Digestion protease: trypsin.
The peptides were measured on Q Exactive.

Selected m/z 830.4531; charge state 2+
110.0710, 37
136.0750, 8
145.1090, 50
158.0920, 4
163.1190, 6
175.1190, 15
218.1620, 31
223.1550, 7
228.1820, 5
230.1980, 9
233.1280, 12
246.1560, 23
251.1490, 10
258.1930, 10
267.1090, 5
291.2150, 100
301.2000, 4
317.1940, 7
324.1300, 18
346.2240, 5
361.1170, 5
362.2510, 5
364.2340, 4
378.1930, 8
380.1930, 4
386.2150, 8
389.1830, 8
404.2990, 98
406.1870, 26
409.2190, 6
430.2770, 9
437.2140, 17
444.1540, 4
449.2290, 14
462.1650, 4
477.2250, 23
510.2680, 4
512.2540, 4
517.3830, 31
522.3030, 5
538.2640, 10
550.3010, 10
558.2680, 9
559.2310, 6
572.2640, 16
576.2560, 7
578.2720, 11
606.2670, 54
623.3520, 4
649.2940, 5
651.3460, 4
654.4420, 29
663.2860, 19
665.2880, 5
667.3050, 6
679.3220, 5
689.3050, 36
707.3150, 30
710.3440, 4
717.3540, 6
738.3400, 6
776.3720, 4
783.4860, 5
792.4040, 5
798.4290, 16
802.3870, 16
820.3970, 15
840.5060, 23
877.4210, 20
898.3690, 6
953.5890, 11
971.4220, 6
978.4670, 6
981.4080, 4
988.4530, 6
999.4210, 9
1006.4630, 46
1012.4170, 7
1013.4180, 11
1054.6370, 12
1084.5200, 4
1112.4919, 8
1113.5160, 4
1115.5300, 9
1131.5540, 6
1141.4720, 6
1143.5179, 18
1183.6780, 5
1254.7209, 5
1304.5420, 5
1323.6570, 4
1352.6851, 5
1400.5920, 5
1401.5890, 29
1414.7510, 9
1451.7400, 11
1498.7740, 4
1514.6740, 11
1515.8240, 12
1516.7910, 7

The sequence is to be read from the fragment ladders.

Precursor m/z 830.4531 at 2+ works out to 1658.892 Da neutral mass.

The y ladder begins at 19.018 (water plus a proton) and is read from the C-terminus:
y1 291.2150: +272.1972 = K(+144.10)
y2 404.2990: +113.0840 = L/I
y3 517.3830: +113.0840 = L/I
y4 654.4420: +137.0590 = H
y5 783.4860: +129.0440 = E
y6 840.5060: +57.0200 = G
y7 953.5890: +113.0830 = L/I
y8 1054.6370: +101.0480 = T
y9 1183.6780: +129.0410 = E
y10 1254.7209: +71.0429 = A
y11 1414.7510: +160.0301 = C(+57.02)
From the end of the y ladder to the whole peptide (MH+): 245.15 = T with the terminal +144.10

b series, N-terminal residue first, counted from a proton (1.007):
b1 246.1560: +245.1487 = T with the terminal +144.10
b2 406.1870: +160.0310 = C(+57.02)
b3 477.2250: +71.0380 = A
b4 606.2670: +129.0420 = E
b5 707.3150: +101.0480 = T
b6 820.3970: +113.0820 = L/I
b7 877.4210: +57.0240 = G
b8 1006.4630: +129.0420 = E
b9 1143.5179: +137.0549 = H
End of the b ladder to MH+ - H2O: 498.37 = a gap (residues unknown)

The spectrum matches (itraq4)-TC(cam)AETLGEHIIK(itraq4), whose calculated mass is 1658.891 Da. The steps do not tell L from I, so the letters chosen there are not shown by the ladders.

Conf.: 99%
Ions assigned: y1 291.2150, y2 404.2990, b4 606.2670, cleaved tag 145.1090, b8 1006.4630, imm H 110.0710, b5-H2O 689.3050, a1 218.1620, y3 517.3830, b5 707.3150, y4 654.4420, b2 406.1870, y6 840.5060, b1 246.1560, b3 477.2250, b7 877.4210, int. GEH 324.1300, b9 1143.5179, int. LGEH 437.2140, b9++ 572.2640, b6-H2O 802.3870, b6 820.3970, a3 449.2290, y8 1054.6370, a4 578.2720, y7 953.5890, int. HI 251.1490, a9 1115.5300, y11 1414.7510, a2 378.1930, int. HI-CO 223.1550, a8 978.4670, b8-H2O 988.4530, y5 783.4860, a6 792.4040, int. EH 267.1090, y10 1254.7209, a5 679.3220, int. C(cam)AE 361.1170, y9 1183.6780, int. EHI 380.1930, int. HII 364.2340, int. C(cam)AET 462.1650